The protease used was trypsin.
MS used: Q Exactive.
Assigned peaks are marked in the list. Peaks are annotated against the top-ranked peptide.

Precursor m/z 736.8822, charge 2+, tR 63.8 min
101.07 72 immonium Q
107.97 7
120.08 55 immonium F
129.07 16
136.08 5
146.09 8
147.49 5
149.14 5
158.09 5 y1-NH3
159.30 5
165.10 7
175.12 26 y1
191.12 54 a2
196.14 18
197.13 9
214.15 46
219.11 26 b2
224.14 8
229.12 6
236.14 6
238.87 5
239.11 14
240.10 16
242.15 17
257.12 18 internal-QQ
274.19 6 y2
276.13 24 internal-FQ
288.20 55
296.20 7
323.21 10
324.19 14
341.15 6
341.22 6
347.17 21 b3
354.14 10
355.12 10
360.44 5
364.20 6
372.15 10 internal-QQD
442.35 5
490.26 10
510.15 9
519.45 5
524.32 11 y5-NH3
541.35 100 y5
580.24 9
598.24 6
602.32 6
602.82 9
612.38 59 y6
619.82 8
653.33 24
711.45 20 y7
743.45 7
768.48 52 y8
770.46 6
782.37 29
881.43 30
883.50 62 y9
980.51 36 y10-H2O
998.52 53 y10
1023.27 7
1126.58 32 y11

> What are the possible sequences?
AFQQDN(deam)GVAPGLVR
Posterior probability: 99%